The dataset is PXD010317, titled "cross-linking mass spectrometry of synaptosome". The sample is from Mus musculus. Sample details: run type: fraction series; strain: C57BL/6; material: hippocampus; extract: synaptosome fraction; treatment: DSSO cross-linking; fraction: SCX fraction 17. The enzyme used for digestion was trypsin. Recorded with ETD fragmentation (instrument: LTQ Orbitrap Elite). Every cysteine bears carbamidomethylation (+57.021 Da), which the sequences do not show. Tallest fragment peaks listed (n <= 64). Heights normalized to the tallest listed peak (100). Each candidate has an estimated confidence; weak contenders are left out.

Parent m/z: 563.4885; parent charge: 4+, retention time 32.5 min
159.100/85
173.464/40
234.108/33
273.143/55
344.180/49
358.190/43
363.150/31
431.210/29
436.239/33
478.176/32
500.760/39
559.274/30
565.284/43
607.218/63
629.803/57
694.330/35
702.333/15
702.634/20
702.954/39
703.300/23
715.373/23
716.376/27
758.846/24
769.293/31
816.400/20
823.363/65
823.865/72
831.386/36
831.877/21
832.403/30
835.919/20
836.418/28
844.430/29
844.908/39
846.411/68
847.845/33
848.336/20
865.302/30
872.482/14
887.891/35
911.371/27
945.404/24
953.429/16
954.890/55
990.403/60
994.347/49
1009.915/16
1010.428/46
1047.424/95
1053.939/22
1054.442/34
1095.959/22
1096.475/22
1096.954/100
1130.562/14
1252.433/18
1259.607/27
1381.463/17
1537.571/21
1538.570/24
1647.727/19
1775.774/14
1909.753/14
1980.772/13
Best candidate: ESEDEEEEEEERRQSANR
Conf.: 99%
Competing matches: n/a
Error: -0.9 ppm
Matched intensity: 65%
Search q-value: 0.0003
From protein: Transmembrane protein 132E (Tmem132e, Q6IEE6)
Taxon: Mus musculus
Peaks accounted for:
159.100  z1
273.143  z2
344.180  z3
431.210  z4
559.274  z5
715.373  z6
358.190  z6(2+)
436.239  z7(2+)
500.760  z8(2+)
565.284  z9(2+)
629.803  z10(2+)
694.330  z11(2+)
758.846  z12(2+)
823.363  z13(2+)
887.891  z14(2+)
945.404  z15(2+)
1009.915  z16(2+)
702.634  z17(3+)
234.108  c2
363.150  c3
478.176  c4
607.218  c5
865.302  c7
994.347  c8
1252.433  c10
1381.463  c11
1537.571  c12
769.293  c12(2+)
911.371  c14(2+)
954.890  c15(2+)
990.403  c16(2+)
1047.424  c17(2+)
716.376  z6+1
872.482  z7+1
1130.562  z9+1
1259.607  z10+1
1775.774  z14+1
823.865  z13(2+) 13C
1538.570  c12 13C